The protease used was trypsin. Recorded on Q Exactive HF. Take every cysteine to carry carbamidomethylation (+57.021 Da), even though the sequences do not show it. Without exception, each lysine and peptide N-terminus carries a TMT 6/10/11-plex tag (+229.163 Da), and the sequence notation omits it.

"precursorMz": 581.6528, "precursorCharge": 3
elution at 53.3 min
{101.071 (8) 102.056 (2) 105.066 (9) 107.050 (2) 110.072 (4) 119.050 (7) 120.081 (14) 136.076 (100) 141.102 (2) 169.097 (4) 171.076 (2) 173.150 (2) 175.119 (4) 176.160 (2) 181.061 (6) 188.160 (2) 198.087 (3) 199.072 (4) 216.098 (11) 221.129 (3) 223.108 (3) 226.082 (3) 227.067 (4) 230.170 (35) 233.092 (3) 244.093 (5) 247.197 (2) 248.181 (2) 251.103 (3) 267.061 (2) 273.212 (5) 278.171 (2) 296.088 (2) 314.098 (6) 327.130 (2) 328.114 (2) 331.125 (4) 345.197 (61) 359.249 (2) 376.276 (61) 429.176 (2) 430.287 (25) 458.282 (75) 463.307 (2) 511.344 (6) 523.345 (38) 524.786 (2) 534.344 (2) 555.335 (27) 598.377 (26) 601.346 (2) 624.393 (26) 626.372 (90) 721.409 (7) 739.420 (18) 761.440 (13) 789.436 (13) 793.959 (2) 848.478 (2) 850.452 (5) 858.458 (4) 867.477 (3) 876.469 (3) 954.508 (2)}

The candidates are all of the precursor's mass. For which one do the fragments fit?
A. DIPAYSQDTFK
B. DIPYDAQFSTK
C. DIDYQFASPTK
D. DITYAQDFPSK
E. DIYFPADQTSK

Choice A, DIPAYSQDTFK. Matching b and y ions: 12 for A, 4 for B, 3 for C, 4 for D and 4 for E.

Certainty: high
Assignments:
376.28 → y1
523.35 → y2
624.39 → y3
739.42 → y4
867.48 → y5
954.51 → y6
345.20 → b1
458.28 → b2
555.34 → b3
626.37 → b4
789.44 → b5
876.47 → b6
359.25 → y1-NH3
721.41 → y4-H2O
850.45 → y5-NH3
858.46 → b6-H2O
430.29 → a2
598.38 → a4
761.44 → a5
848.48 → a6
141.10 → int PA-CO
169.10 → int PA
198.09 → int SQ-H2O
216.10 → int SQ
223.11 → int YS-CO
233.09 → int YS-H2O
244.09 → int QD
251.10 → int YS
331.13 → int SQD
101.07 → imm(Q)
120.08 → imm(F)
136.08 → imm(Y)
230.17 → whole tag